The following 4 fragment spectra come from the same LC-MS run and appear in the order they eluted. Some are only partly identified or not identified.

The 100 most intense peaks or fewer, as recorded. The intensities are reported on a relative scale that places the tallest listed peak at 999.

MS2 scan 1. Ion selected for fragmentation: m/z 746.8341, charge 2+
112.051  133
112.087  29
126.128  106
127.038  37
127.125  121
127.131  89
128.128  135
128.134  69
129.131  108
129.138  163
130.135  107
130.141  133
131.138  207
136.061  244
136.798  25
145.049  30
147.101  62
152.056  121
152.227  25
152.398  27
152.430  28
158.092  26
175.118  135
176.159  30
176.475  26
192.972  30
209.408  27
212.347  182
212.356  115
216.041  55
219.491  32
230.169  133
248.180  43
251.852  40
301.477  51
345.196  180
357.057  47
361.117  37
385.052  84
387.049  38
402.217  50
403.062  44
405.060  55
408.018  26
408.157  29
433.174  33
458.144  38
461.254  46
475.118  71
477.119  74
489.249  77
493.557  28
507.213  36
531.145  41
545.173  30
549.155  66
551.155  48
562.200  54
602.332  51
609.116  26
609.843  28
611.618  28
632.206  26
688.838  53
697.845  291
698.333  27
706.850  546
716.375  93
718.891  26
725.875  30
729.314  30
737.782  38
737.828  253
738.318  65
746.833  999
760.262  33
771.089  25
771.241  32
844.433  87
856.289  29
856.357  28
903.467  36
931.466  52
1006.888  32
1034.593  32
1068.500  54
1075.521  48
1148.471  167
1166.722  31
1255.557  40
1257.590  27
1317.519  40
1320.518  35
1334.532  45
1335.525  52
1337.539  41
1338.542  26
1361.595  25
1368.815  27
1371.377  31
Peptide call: (tmt)-DGSLNQSSGY(ph)R, 99%
From protein: Tyrosine-protein kinase Fyn (FYN, P06241); Residues the ladder does not order: S8-G9
Annotated peaks: 746.833 -> precursor++, 697.845 -> precursor-H3PO4++, 737.828 -> precursor-H2O++, 131.138 -> tag reporter, 345.196 -> b(1)+, 1148.471 -> y(10)+, 129.138 -> tag reporter, 128.128 -> tag reporter, 175.118 -> y(1)+, 130.141 -> tag reporter, 230.169 -> whole tag, 127.125 -> tag reporter, 129.131 -> tag reporter, 130.135 -> tag reporter, 126.128 -> tag reporter, 716.375 -> b(5)+, 127.131 -> tag reporter, 844.433 -> b(6)+, 489.249 -> b(3)+, 475.118 -> internal SSGY(ph), 128.134 -> tag reporter, 738.318 -> precursor-NH3++, 216.041 -> Y(ph) immonium, 562.200 -> y(4)+, 931.466 -> b(7)+, 602.332 -> b(4)+, 402.217 -> b(2)+, 1075.521 -> b(9)+, 461.254 -> a(3)+, 458.144 -> y(3)-NH3+, 903.467 -> a(7)+, 760.262 -> y(6)-NH3+, 545.173 -> y(4)-NH3+, 112.087 -> R-NH3 immonium, 158.092 -> y(1)-NH3+, 632.206 -> y(5)-NH3+

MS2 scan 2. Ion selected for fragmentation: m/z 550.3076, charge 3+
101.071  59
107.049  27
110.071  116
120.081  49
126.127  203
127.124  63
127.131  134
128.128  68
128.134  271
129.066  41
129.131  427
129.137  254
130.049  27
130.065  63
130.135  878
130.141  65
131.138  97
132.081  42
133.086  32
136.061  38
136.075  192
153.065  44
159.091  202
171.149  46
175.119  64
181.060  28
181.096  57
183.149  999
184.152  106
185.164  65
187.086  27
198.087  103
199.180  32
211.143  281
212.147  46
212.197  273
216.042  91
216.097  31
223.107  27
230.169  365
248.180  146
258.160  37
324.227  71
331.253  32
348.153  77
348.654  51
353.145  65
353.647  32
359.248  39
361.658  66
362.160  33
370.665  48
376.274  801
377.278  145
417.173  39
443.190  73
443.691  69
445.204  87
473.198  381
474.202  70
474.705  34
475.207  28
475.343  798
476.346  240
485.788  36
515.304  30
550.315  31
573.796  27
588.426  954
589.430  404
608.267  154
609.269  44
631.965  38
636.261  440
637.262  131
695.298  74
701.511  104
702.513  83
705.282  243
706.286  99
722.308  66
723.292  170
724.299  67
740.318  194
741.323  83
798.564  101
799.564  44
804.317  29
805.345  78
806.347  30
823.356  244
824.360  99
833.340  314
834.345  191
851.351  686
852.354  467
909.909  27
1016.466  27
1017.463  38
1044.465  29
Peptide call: (tmt)-Y(ph)YSQPILVK(tmt), 85% / (tmt)-YY(ph)SQPILVK(tmt), 15%
Too few site-determining ions to place the modification firmly.
From protein: Myosin-binding protein C, slow-type (MYBPC1, Q00872); Residues the ladder does not order: none
Annotated peaks under the best match: 183.149 -> internal PI-CO, 588.426 -> y(3)+, 130.135 -> tag reporter, 376.274 -> y(1)+, 475.343 -> y(2)+, 851.351 -> b(4)+, 852.354 -> b(4)+ isotope, 636.261 -> b(2)+, 129.131 -> tag reporter, 589.430 -> y(3)+ isotope, 473.198 -> b(1)+, 230.169 -> whole tag, 833.340 -> b(4)-H2O+, 211.143 -> internal PI, 128.134 -> tag reporter, 129.137 -> tag reporter, 823.356 -> a(4)+, 705.282 -> b(3)-H2O+, 476.346 -> y(2)+ isotope, 126.127 -> tag reporter, 136.075 -> Y immonium, 834.345 -> b(4)-H2O+ isotope, 723.292 -> b(3)+, 608.267 -> a(2)+, 377.278 -> y(1)+ isotope, 127.131 -> tag reporter, 637.262 -> b(2)+ isotope, 184.152 -> internal PI-CO isotope, 701.511 -> y(4)+, 198.087 -> internal SQ-H2O, 798.564 -> y(5)+, 824.360 -> a(4)+ isotope, 706.286 -> b(3)-H2O+ isotope, 131.138 -> tag reporter, 216.042 -> Y(ph) immonium, 445.204 -> a(1)+, 702.513 -> y(4)+ isotope, 695.298 -> a(3)+, 324.227 -> internal PIL, 474.202 -> b(1)+ isotope, 128.128 -> tag reporter, 724.299 -> b(3)+ isotope, 130.141 -> tag reporter, 127.124 -> tag reporter, 101.071 -> Q immonium, 212.147 -> internal PI isotope, 799.564 -> y(5)+ isotope, 609.269 -> a(2)+ isotope, 359.248 -> y(1)-NH3+, 216.097 -> internal SQ, 1044.465 -> b(6)-NH3+, 475.207 -> b(1)+ 2nd isotope

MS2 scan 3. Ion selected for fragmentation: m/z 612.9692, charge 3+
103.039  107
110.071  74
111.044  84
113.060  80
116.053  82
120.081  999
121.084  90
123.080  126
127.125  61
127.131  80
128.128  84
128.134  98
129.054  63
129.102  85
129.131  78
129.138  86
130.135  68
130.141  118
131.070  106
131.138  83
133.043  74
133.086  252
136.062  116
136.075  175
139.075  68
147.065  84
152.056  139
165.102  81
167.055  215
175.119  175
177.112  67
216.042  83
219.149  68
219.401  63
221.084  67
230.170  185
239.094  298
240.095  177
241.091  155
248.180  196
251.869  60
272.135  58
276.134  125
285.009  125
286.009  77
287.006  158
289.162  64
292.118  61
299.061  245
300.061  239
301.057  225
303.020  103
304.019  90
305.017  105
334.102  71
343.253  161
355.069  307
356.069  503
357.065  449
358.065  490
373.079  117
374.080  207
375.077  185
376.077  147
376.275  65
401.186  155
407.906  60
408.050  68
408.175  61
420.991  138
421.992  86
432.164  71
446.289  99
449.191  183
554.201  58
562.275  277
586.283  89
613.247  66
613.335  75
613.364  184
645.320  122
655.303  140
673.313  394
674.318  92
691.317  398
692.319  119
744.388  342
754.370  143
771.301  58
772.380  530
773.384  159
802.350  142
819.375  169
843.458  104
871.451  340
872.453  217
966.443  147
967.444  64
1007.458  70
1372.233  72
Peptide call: (tmt)-LY(ph)SVVFQEIC(cam)NR, 99%
From protein: Pseudouridine-5'-phosphatase (PUDP, Q08623); Residues the ladder does not order: none
Annotated peaks: 120.081 -> F immonium, 772.380 -> b(4)+, 691.317 -> y(5)+, 673.313 -> b(3)+, 744.388 -> a(4)+, 871.451 -> b(5)+, 562.275 -> y(4)+, 872.453 -> b(5)+ isotope, 230.170 -> whole tag, 449.191 -> y(3)+, 136.075 -> Y immonium, 175.119 -> y(1)+, 819.375 -> y(6)+, 343.253 -> b(1)+, 773.384 -> b(4)+ isotope, 401.186 -> y(6)-H2O++, 966.443 -> y(7)+, 754.370 -> b(4)-H2O+, 802.350 -> y(6)-NH3+, 655.303 -> b(3)-H2O+, 645.320 -> a(3)+, 692.319 -> y(5)+ isotope, 130.141 -> tag reporter, 843.458 -> a(5)+, 128.134 -> tag reporter, 674.318 -> b(3)+ isotope, 121.084 -> F immonium isotope, 586.283 -> b(2)+, 129.138 -> tag reporter, 128.128 -> tag reporter, 216.042 -> Y(ph) immonium, 131.138 -> tag reporter, 127.131 -> tag reporter, 129.131 -> tag reporter, 133.043 -> C(cam) immonium, 432.164 -> y(3)-NH3+, 130.135 -> tag reporter, 967.444 -> y(7)+ isotope, 289.162 -> y(2)+, 127.125 -> tag reporter, 272.135 -> y(2)-NH3+

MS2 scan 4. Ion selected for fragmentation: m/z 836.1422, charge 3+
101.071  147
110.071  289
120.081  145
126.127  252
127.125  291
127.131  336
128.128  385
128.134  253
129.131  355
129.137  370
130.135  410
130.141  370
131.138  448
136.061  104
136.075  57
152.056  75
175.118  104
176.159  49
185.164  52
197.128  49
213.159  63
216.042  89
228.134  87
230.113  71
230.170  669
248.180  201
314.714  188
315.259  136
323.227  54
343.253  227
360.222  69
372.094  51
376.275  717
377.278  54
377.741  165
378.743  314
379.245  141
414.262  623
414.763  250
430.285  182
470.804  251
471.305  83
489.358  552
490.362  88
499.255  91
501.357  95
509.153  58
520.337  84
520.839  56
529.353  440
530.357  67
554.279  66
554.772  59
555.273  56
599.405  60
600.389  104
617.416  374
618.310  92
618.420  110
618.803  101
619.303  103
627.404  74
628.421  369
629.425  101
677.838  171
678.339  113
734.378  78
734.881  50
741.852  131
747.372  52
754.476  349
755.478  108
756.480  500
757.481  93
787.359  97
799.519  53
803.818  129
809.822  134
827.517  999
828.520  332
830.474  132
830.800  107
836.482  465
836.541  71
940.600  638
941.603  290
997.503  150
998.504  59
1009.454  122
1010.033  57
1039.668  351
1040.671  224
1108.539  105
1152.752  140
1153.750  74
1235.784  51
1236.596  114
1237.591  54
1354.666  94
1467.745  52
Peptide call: unidentified

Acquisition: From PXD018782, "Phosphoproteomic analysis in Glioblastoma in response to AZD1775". The sample derives from Homo sapiens. Experimental condition: strain: patient-derived xenograft line GBM12; material: glioblastoma xenograft tumour tissue; health: glioblastoma; method: TMT10plex labelling. Digested with trypsin. Method used for fragmentation: HCD.